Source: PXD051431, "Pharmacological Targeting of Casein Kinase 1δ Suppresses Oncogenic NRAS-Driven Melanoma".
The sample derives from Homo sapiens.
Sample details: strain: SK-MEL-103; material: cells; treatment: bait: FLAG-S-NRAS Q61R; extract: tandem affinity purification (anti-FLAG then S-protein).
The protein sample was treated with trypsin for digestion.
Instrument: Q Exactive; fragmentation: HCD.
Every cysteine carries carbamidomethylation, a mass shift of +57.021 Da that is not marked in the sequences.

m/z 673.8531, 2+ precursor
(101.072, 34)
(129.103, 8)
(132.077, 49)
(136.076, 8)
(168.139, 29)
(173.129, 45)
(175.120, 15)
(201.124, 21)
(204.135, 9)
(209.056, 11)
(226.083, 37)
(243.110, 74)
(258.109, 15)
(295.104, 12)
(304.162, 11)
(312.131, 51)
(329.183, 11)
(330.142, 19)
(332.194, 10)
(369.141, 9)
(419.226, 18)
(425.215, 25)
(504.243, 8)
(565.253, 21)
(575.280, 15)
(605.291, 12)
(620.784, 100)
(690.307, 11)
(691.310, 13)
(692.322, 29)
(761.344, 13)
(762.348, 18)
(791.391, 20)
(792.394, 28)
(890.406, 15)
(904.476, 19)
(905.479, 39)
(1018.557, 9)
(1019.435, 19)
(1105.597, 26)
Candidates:
* NQSIIVSGESGAGK (prob. 0.99)
Modified residues: none
Elemental formula: C55H95N17O22
Backbone bonds with an ion: 9 of 13
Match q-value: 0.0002
Neutral mass: 1345.692 Da
Assignments: 204.135 y2 | 332.194 y4 | 419.226 y5 | 605.291 y7 | 692.322 y8 | 791.391 y9 | 904.476 y10 | 243.110 b2 | 330.142 b3 | 129.103 y1-H2O | 226.083 b2-NH3 | 312.131 b3-H2O | 425.215 b4-H2O | 101.072 Imm-Q
Probably mixed in: SLQEQADAAEER, charge 2, m/z 673.82; its peaks: 175.120 y1 | 201.124 b2 | 304.162 y2 | 329.183 b3 | 504.243 y4 | 575.280 y5 | 690.307 y6 | 761.344 y7